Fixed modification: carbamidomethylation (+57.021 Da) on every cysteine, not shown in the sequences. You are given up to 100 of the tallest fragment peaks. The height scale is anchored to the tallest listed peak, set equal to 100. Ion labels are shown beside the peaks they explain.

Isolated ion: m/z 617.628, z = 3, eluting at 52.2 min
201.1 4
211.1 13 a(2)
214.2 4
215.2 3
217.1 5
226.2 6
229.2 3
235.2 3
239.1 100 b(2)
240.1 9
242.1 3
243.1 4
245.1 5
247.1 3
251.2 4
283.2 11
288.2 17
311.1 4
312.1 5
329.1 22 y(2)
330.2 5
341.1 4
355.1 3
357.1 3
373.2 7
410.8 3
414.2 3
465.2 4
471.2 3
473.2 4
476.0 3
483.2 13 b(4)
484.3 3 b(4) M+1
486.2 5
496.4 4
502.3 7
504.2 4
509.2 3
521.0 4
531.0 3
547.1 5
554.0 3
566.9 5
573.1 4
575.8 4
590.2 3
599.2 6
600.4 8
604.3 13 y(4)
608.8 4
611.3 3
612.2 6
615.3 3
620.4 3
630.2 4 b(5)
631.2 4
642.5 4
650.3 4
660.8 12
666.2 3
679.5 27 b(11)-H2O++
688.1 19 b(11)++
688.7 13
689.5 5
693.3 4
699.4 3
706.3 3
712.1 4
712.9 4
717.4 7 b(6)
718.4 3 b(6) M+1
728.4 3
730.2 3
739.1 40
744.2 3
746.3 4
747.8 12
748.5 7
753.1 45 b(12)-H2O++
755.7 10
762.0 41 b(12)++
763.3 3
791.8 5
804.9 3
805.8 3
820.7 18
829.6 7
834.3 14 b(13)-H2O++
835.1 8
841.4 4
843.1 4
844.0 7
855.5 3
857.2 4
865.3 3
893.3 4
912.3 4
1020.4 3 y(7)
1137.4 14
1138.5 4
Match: HTPFFSNYRPQFYF - 99%
Mods: none; Calculated monoisotopic mass: 1849.8576 Da; Intensity explained: 41%; Backbone bonds with an ion: 8 of 13; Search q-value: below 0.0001; Protein: Elongation factor Tu (tuf, P33166); Position in protein: 322-335; Taxon: Bacillus subtilis; Stretches of unproven order: H1-T2, P3-F4, Y8-P10, Y13-F14

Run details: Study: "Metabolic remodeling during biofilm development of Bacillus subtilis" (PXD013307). Material from Bacillus subtilis subsp. subtilis NCIB 3610 = ATCC 6051 = DSM 10 was analysed. Enzyme: trypsin. For these spectra the fragmentation method was HCD. Fragment m/z values are accurate only to about 0.5.